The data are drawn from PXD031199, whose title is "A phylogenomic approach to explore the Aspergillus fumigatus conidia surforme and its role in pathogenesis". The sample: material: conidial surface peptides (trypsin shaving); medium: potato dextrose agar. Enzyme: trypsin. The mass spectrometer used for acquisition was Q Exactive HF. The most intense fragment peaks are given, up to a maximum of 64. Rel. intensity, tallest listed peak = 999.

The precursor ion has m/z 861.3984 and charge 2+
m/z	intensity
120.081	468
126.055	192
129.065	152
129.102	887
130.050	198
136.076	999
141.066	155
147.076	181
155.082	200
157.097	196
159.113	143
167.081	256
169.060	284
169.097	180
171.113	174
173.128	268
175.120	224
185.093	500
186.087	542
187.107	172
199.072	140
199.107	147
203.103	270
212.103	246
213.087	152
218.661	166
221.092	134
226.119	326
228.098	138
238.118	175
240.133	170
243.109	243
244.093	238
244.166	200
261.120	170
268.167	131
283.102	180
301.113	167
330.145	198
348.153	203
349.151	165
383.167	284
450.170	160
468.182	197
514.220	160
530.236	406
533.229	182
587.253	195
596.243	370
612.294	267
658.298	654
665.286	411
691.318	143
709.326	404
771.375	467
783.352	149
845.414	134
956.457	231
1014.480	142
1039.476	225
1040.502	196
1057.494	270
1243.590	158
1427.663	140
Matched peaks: F immonium (120.081), Y immonium (136.076), b2-H2O (141.066), b3-H2O (228.098), y3-H2O (243.109), y3-NH3 (244.093), y3 (261.120), y4-NH3 (301.113), PSY-H2O internal (330.145), PSY internal (348.153), YGQ internal (349.151), b4 (383.167), b5 (530.236), b6 (587.253), b13-H2O^2+ (612.294), b7 (658.298), y7 (665.286), b8 (771.375), b10 (956.457), b11 (1057.494)
Peptide matches: {"SASHFGAIGQTPSYGQGG": 0.90}
Modifications: none; Formula: C74H108N22O26